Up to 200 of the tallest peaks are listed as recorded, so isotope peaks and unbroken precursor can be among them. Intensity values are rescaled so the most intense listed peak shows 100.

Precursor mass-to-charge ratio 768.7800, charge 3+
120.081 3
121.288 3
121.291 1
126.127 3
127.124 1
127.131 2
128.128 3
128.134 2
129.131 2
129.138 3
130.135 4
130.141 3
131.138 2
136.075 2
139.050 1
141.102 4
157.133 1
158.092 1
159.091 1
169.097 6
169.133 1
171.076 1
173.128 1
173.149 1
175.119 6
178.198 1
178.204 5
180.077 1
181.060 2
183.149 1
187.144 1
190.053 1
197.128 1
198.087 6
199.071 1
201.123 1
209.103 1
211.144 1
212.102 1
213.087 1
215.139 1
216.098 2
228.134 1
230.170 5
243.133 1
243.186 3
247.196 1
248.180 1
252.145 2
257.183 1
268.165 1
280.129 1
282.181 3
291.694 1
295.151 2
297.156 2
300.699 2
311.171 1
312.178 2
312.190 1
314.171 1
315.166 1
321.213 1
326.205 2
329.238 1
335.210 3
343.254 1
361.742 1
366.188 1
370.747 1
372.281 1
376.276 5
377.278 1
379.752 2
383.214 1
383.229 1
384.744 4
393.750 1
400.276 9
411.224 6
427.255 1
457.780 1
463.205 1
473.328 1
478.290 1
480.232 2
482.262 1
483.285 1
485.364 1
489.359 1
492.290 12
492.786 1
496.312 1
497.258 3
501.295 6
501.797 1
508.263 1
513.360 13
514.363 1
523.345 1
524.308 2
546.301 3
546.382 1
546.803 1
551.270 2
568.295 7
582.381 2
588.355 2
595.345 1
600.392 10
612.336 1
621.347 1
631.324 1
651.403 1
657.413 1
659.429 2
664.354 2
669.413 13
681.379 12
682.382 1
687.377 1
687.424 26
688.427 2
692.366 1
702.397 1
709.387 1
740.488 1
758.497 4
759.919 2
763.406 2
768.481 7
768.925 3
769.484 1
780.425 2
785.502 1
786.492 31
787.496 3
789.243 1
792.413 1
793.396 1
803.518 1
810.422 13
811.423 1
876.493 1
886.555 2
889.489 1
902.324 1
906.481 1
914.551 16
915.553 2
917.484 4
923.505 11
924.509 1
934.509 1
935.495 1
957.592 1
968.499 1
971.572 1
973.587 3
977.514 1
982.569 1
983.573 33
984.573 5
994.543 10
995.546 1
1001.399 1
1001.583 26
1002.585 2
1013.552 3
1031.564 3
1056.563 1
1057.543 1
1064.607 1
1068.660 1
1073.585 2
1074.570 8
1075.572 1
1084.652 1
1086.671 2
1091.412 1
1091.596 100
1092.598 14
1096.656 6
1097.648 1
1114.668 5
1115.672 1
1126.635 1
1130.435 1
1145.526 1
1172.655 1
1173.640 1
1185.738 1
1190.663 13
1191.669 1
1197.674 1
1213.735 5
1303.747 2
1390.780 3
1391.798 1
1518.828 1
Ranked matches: {"(tmt)-K(ac)ISSVQSIVPALEIANAHR": "good"}
Formula: C99[13C]4H175N28[15N]O30
Theoretical neutral mass: 2303.3164 Da
Error: +0.8 ppm
Protein: 60 kDa heat shock protein, mitochondrial (Hspd1, P63038)
Species: Mus musculus
Precursor neutral mass: 2303.318 Da
Order taken from the database: none
Marked peaks: 175.12 y1, 312.18 y2, 383.21 y3, 497.26 y4, 568.30 y5, 681.38 y6, 810.42 y7, 923.51 y8, 994.54 y9, 1091.60 y10, 546.30 y10++, 1190.66 y11, 1303.75 y12, 1390.78 y13, 1518.83 y14, 759.92 y14++, 400.28 b1, 513.36 b2, 257.18 b2++, 600.39 b3, 300.70 b3++, 687.42 b4, 786.49 b5, 393.75 b5++, 914.55 b6, 457.78 b6++, 1001.58 b7, 501.30 b7++, 1114.67 b8, 1213.74 b9, 158.09 y1-NH3, 295.15 y2-NH3, 366.19 y3-NH3, 480.23 y4-NH3, 551.27 y5-NH3, 664.35 y6-NH3, 792.41 y7-H2O, 793.40 y7-NH3, 906.48 y8-NH3, 977.51 y9-NH3, 1073.59 y10-H2O, 1074.57 y10-NH3, 1172.66 y11-H2O, 1173.64 y11-NH3, 687.38 y13-NH3++, 248.18 b2-H2O++, 582.38 b3-H2O, 291.69 b3-H2O++, 669.41 b4-H2O, 335.21 b4-H2O++, 384.74 b5-H2O++, 983.57 b7-H2O, 492.29 b7-H2O++, 1096.66 b8-H2O, 372.28 a1, 485.36 a2, 659.43 a4, 758.50 a5, 886.56 a6, 973.59 a7, 1086.67 a8, 1185.74 a9, 141.10 internal PA-CO, 169.10 internal PA, 169.13 internal VP-CO, 173.13 internal IS-CO, 197.13 internal VP, 198.09 internal QS-H2O, 201.12 internal IS, 209.10 internal AH, 215.14 internal LE-CO, 216.10 internal QS, 228.13 internal VQ, 243.13 internal LE, 268.17 internal VPA, 282.18 internal PAL, 297.16 internal SVQ-H2O, 314.17 internal ALE, 315.17 internal SVQ, 411.22 internal PALE, 427.26 internal ALEI, 524.31 internal PALEI, 595.35 internal PALEIA, 230.17 tag ion, 126.13 reporter, 127.12 reporter, 127.13 reporter, 128.13 reporter, 128.13 reporter, 129.13 reporter, 129.14 reporter, 130.14 reporter, 130.14 reporter, 131.14 reporter, 501.80 b7++ 13C, 514.36 b2 13C, 546.80 y10++ 13C, 682.38 y6 13C, 688.43 b4 13C, 787.50 b5 13C, 811.42 y7 13C, 915.55 b6 13C, 924.51 y8 13C, 984.57 b7-H2O 13C, 995.55 y9 13C, 1002.59 b7 13C, 1075.57 y10-NH3 13C, 1092.60 y10 13C, 1115.67 b8 13C, 1191.67 y11 13C

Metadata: Organism: Mus musculus. Sample details: run type: fraction series; material: liver; genotype: Hlcs floxed; time: 24 h fasted; tmt mix: eGFP-injected control and iCre-injected Hlcs liver knockout; fraction: 9. Proteolysis was carried out with trypsin. Recorded with HCD fragmentation (instrument: Orbitrap Fusion Lumos).